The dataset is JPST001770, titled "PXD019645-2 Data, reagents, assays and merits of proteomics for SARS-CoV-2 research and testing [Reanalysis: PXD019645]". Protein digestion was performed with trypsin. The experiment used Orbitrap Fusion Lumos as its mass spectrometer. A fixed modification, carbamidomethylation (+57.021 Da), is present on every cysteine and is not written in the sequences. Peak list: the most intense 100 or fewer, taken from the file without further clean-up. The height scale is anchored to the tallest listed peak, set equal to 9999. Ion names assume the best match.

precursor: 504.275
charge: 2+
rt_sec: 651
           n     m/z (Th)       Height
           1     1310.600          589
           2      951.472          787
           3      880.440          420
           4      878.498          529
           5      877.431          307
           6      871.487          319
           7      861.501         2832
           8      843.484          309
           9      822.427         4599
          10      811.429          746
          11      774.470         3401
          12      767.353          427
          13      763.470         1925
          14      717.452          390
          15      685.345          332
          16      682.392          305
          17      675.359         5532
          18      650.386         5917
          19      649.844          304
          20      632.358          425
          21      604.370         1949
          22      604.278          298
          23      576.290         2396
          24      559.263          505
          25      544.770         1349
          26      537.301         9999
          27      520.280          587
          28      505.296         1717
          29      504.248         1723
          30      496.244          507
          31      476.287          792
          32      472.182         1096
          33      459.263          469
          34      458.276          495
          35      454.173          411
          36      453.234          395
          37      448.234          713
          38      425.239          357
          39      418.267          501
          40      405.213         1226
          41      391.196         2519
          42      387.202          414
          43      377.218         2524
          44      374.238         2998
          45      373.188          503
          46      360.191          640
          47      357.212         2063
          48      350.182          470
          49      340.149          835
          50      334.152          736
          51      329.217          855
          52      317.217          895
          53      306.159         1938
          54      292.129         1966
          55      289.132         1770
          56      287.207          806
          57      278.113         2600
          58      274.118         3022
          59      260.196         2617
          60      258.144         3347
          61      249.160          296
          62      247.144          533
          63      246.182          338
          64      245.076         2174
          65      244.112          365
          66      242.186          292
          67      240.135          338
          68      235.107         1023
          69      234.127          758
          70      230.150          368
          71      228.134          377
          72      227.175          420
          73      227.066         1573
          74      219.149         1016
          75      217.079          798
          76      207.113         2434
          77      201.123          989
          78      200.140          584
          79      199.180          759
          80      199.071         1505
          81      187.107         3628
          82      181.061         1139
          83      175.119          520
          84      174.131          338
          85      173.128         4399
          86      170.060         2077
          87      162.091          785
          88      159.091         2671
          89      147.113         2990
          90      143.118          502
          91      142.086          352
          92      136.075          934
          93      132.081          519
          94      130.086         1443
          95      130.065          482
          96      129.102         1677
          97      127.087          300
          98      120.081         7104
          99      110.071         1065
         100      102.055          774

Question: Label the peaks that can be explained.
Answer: 147.113 is y1, 260.196 is y2, 374.238 is y3, 537.301 is y4, 650.386 is y5, 763.470 is y6, 878.498 is y7, 245.076 is b2, 129.102 is y1-H2O, 130.086 is y1-NH3, 242.186 is y2-H2O, 357.212 is y3-NH3, 520.280 is y4-NH3, 227.066 is b2-H2O, 340.149 is b3-H2O, 453.234 is b4-H2O, 102.055 is a1, 217.079 is a2, 391.196 is internal-LYN, 136.075 is Imm-Y

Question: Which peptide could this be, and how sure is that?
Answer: EDLLYNLK
Est. probability: 0.99

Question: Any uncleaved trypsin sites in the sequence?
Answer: Missed sites: 0.